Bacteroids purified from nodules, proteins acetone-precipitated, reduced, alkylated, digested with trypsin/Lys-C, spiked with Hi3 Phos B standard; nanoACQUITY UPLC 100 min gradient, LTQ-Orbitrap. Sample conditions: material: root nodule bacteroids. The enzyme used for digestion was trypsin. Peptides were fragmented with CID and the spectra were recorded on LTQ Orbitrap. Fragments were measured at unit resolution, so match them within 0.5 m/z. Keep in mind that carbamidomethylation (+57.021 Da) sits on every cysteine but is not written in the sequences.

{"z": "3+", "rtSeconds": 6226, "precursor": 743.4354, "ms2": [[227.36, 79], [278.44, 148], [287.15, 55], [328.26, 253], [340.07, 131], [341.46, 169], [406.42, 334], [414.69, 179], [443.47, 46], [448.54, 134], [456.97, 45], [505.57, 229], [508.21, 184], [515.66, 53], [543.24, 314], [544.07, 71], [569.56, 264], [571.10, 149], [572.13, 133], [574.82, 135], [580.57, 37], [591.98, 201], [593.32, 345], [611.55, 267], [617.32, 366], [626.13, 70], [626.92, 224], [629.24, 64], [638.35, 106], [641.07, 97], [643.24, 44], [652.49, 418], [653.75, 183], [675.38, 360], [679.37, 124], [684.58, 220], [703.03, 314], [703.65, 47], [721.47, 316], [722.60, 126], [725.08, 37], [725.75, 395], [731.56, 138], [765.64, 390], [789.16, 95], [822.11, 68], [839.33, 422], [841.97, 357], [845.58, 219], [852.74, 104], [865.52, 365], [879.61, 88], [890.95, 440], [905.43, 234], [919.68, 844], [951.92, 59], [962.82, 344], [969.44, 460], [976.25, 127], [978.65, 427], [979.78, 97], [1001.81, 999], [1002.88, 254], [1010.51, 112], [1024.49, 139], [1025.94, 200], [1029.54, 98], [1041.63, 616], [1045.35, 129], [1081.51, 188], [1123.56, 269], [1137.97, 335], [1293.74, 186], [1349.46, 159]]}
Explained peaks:
227.36 b2
278.44 y2
328.26 b3
448.54 y4
505.57 y5
569.56 b11^2+
611.55 b6
626.13 b12^2+
652.49 y6
675.38 b13^2+
765.64 y7
789.16 b15^2+
879.61 y8
890.95 b17^2+
919.68 b18^2+
976.25 b19^2+
978.65 y9
979.78 y9 isotope
1001.81 y19^2+
1041.63 b20^2+
1137.97 b11
Sequence: IITADPKVEGILVNIFGGIMK (99%)
Chemical formula: C103H174N24O28S | Calculated mass: 2227.2650 Da | Error: +8.7 ppm | Explained intensity: 41% | Bond coverage: 13 of 20 | Protein's organism: Rhizobium leguminosarum | Stretches of unproven order: A4-P6, K7-I11